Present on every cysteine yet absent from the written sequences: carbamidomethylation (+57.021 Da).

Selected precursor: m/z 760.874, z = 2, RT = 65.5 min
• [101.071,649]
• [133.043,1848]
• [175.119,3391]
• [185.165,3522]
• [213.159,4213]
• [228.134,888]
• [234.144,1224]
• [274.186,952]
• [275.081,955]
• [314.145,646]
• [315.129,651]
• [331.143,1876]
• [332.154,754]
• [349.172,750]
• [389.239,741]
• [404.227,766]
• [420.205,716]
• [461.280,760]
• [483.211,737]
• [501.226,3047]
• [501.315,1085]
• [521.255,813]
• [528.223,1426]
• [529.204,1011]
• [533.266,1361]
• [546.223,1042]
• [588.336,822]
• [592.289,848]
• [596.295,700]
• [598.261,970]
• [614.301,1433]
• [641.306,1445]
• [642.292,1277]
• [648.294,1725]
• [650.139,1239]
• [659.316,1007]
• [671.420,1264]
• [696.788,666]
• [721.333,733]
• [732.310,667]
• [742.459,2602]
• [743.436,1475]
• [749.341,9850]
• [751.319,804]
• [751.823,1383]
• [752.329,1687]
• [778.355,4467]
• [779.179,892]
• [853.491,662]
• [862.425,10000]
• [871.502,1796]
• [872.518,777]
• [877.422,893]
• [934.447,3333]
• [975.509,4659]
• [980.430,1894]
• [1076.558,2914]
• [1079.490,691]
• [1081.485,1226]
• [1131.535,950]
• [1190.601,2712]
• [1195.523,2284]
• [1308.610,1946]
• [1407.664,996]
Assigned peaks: y1 175.119, y4 404.227, y5 533.266, y6 648.294, y7 749.341, y8 862.425, y9 975.509, y10 1076.558, y11 1190.601, b3 331.143, b6 659.316, y7-NH3 732.310, b5-H2O 528.223, b5-NH3 529.204, b6-H2O 641.306, b6-NH3 642.292, CN internal 275.081, C(cam) immonium 133.043
Suggested sequence: IGCNTLITDESAAR [99%]
Mods: only the fixed ones; Calculated mass: 1519.7301 Da; Intensity explained: 44%; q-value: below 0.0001
Further peaks fit a co-eluting peptide: IVINM[Oxidation]GVGEATADSK, charge 2, m/z 760.88; its peaks: b2 213.159, y2 234.144, y3 349.172, y4 420.205, y5 521.255, y6 592.289, y7 721.333, y8 778.355, y9 877.422, y10 934.447, y11 1081.485, y12 1195.523, y13 1308.610

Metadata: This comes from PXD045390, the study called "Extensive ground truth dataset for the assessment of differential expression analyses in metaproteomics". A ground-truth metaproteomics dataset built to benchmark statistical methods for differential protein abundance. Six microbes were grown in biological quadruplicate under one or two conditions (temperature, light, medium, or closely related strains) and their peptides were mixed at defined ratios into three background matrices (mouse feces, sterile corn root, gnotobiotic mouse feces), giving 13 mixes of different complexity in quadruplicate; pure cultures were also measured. Proteins were subjected to digestion with trypsin. Peptides were fragmented with HCD and the spectra were recorded on Orbitrap Exploris 480.